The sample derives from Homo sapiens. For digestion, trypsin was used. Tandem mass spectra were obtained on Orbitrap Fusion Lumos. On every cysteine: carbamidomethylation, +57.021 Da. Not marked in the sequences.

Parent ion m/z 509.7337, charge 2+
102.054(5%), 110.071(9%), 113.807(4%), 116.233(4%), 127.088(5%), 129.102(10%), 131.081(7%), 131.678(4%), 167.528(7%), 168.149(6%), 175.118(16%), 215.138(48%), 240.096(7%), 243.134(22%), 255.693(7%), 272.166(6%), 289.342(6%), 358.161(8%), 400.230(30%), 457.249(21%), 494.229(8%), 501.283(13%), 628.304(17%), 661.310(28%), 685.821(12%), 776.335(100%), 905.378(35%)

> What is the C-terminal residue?
Arginine (R).

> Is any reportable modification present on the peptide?
No reportable modification.

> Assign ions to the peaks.
175.118 y1+ +R, 400.230 y3+ +PQ, 501.283 y4+ +T, 661.310 y5+ +C, 776.335 y6+ +D, 905.378 y7+ +E, 243.134 b2+ +LE, 358.161 b3+ +D, 215.138 a2+, 102.054 Imm-E

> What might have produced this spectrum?
LEDCTPQR
Reliability: 99%

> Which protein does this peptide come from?
Tetraspanin-6 (TSPAN6, O43657), residues 180 to 187.

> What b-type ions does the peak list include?
b2 and b3.

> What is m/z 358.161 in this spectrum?
m/z 358.161 is identified as b3+, representing the first 3 residues (LED), charge 1+.